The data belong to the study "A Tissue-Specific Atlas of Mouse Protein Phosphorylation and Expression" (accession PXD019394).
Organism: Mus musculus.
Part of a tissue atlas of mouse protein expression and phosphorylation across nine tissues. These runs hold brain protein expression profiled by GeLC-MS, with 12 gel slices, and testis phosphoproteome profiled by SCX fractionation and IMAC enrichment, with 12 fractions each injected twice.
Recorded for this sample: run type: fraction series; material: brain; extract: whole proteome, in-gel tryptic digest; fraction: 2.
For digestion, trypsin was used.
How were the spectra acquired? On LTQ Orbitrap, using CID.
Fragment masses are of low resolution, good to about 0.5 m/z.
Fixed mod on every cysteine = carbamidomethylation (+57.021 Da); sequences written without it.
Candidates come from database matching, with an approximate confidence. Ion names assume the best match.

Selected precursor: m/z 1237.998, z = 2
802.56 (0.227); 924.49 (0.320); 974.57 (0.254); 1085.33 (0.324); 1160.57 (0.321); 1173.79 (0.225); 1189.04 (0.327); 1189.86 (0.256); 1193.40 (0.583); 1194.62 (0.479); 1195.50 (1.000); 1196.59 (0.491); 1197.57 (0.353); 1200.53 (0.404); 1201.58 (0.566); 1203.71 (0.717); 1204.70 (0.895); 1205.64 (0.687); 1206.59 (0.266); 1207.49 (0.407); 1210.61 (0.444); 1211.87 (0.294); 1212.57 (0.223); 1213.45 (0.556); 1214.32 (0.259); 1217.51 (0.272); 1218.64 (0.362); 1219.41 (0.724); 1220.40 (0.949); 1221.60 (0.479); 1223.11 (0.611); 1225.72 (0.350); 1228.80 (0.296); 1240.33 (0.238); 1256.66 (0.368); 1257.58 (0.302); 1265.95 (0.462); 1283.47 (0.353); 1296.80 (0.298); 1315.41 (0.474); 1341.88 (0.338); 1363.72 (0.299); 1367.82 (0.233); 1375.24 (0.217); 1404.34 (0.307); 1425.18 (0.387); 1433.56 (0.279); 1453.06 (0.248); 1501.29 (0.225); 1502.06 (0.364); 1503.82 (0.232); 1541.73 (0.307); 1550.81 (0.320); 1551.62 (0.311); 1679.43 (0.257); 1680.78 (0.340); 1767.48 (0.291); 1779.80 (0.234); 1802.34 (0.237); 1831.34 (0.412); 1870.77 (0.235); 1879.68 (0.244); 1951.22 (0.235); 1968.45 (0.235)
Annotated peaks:
y(8)	802.56
y(10)	974.57
y(12)	1160.57
y(14)	1404.34
y(15)	1551.62
y(16)	1680.78
y(17)	1779.80
b(8)	924.49
b(10)	1200.53
b(11)	1315.41
parent-H2O++	1228.80
Shortlist: {"AYM(ox)QGEVEFEDGEN(deam)GEDGAASPR": "85%"}
Matched intensity: 14%; Backbone bonds with an ion: 8 of 22; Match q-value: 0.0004; Measured neutral mass: 2473.981 Da; Order not fixed by the main ion series: A1-E6, G12-E13, N14-G15, E16-R23